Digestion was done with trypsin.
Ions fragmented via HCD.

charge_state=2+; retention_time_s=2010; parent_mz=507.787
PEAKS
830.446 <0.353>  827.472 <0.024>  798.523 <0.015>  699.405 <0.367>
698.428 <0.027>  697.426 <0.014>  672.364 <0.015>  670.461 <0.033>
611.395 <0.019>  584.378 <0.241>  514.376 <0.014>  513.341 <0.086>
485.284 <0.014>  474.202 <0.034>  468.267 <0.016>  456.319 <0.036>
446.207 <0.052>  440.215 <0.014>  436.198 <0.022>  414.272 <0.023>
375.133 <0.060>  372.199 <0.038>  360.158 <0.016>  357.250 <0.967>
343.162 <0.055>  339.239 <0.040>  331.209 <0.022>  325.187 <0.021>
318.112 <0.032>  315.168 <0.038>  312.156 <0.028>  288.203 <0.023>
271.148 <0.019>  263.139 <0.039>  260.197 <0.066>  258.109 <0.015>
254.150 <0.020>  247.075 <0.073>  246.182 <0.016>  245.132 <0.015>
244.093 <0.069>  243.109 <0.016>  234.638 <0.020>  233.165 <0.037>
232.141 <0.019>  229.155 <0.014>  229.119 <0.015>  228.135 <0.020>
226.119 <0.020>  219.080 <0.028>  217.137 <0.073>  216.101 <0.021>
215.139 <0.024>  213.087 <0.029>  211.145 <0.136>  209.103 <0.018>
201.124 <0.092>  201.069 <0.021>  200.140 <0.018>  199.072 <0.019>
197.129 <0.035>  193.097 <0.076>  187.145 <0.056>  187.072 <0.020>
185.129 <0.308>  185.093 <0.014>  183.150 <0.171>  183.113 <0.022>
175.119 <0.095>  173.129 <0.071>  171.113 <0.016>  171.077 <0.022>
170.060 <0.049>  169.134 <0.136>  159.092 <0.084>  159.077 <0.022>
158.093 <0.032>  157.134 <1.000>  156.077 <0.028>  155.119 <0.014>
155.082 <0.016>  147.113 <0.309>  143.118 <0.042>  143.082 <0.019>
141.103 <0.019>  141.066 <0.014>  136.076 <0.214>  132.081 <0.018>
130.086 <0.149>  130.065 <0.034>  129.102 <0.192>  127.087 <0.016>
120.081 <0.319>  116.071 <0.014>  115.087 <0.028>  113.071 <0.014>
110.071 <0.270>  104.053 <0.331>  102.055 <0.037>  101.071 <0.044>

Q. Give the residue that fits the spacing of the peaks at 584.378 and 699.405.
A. Subtraction gives 115.027, which matches the residue mass of aspartate (D) (115.027).

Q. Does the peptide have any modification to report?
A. None to report.

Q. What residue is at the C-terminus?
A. It is lysine (K).

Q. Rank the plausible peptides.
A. ALMDAGVPIK [99%]

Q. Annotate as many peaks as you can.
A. 104.053: imm(M); 129.102: y1-H2O; 130.086: y1-NH3; 147.113: y1; 157.134: a2; 159.077: int. DA-CO; 169.134: int. VP-CO; 183.150: int. PI-CO; 185.129: b2; 187.072: int. DA; 197.129: int. VP; 211.145: int. PI; 217.137: int. LM-CO; 219.080: int. MD-CO; 228.135: int. AGV; 244.093: int. DAG; 245.132: int. LM; 247.075: int. MD; 254.150: int. GVP; 260.197: y2; 318.112: int. MDA; 325.187: int. AGVP; 339.239: y3-H2O; 343.162: int. DAGV; 357.250: y3; 360.158: int. LMD; 375.133: int. MDAG; 456.319: y4; 513.341: y5; 584.378: y6; 699.405: y7; 830.446: y8

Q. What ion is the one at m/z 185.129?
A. m/z 185.129 = b2; the first 2 residues (AL), charge 1+.